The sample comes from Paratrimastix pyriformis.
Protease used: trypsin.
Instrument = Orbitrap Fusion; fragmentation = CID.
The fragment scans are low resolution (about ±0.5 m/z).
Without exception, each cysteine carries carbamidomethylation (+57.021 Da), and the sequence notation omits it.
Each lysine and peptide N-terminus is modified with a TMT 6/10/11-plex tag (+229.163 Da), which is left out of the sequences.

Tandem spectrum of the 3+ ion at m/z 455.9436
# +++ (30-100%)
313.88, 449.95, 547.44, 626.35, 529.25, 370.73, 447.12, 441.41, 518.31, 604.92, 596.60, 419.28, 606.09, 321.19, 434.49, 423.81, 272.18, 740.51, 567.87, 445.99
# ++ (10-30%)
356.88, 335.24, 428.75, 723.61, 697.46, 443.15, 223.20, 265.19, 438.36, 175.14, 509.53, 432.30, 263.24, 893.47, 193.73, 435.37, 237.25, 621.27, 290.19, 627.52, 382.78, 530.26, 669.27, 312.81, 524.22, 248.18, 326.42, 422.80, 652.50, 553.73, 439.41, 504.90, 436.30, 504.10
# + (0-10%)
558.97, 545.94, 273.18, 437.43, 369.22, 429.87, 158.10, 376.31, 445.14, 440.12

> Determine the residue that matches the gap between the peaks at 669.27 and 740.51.
Observed difference: 71.24. Matching residue: alanine (A). Residue mass: 71.04.

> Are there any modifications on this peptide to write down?
No, there is none to report.

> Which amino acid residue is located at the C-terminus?
Residue: arginine (R).

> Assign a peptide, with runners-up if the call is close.
RSPVAPPTVGR, 99%

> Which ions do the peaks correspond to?
y6(2+) = 313.88, prec-H2O(3+) = 449.95, y6 = 626.35, y5 = 529.25, b5(2+) = 370.73, y9(2+) = 447.12, b8(2+) = 518.31, b10(2+) = 596.60, b6(2+) = 419.28, b5 = 740.51, b9(2+) = 567.87, b4(2+) = 335.24, y7 = 697.46, y5(2+) = 265.19, y1 = 175.14, y4 = 432.30, y9 = 893.47, b1(2+) = 193.73, b2(2+) = 237.25, y6 13C = 627.52, y5 13C = 530.26, b4 = 669.27, b4-NH3 = 652.50, b9-H2O(2+) = 558.97, y1-NH3 = 158.10

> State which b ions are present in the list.
b1, b2, b4, b5, b6, b8, b9 and b10.

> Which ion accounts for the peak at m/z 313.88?
What appears at m/z 313.88 is y6(2+), namely the last 6 residues (PPTVGR), charge 2+.

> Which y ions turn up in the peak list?
y1, y4, y5, y6, y7 and y9.

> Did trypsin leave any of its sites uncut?
Yes, 1: after R1.